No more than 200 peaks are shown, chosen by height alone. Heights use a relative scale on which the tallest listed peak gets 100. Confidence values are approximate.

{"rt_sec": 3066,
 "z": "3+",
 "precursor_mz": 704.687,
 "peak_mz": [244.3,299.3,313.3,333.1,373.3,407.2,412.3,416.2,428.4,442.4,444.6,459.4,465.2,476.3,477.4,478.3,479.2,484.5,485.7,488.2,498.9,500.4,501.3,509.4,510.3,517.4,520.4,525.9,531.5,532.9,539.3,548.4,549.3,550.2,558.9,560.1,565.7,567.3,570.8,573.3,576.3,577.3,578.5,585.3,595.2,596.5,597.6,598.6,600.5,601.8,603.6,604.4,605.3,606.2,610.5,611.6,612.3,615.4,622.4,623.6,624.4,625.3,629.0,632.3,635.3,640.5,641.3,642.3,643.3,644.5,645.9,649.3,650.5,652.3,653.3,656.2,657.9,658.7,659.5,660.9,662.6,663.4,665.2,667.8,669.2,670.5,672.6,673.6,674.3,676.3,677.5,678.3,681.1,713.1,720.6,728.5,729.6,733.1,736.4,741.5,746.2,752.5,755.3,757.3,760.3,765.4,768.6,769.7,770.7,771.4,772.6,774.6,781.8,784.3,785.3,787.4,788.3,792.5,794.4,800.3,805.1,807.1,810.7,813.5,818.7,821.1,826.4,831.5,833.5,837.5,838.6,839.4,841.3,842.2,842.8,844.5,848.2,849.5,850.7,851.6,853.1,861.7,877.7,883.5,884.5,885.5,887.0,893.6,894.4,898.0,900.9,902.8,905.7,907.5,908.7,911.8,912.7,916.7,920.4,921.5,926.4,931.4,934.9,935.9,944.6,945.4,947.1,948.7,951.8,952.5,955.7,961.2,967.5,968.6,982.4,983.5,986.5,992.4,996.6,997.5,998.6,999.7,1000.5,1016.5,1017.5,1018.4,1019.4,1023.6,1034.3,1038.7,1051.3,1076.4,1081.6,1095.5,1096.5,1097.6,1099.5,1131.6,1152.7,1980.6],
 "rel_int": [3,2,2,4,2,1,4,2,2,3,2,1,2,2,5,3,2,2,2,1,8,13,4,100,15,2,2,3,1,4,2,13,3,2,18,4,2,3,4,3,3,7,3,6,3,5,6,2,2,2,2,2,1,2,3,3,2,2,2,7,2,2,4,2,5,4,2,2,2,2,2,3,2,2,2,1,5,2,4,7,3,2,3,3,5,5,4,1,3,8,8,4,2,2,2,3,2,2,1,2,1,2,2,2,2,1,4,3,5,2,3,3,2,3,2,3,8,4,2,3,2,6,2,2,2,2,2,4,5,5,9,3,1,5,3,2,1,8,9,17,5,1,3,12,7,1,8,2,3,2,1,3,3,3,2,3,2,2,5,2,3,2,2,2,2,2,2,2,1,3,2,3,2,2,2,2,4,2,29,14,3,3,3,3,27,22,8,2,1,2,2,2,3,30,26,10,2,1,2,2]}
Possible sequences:
1. VGAIAPC(+57.02)DVIVPAGNTGM(+15.99)EPK: high
Mods: carbamidomethylation on C7 and oxidation on M18 | Formula: C90H150N24O30S2 | Calculated monoisotopic mass: 2111.0391 Da | Bond coverage: 12 of 20 | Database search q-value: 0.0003
Fragment ions:
244.3: y2
373.3: y3
412.3: b5
498.9: b10²⁺
500.4: y10-H2O²⁺
509.4: b6 or y10²⁺
548.4: b11²⁺
558.9: y11²⁺
577.3: y5
578.5: y5 iso1
784.3: b8
785.3: b8 iso1
792.5: y7
849.5: y8
883.5: b9
884.5: b9 iso1
920.4: y9
921.5: y9 iso1
983.5: b20²⁺
996.6: b10
997.5: b10 iso1
1017.5: y10
1018.4: y10 iso1
1095.5: b11
1096.5: b11 iso1

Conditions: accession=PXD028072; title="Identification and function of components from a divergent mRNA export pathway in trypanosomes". The sample comes from Trypanosoma cruzi Dm28c. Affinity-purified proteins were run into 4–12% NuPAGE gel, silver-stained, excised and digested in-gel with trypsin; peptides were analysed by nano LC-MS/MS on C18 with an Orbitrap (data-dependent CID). Sample details: strain: Dm28c; treatment: pull-down bait TcSub2. Enzyme: trypsin. The mass spectrometer was LTQ Orbitrap XL ETD. Low-resolution MS/MS; allow 0.5 m/z on fragment masses.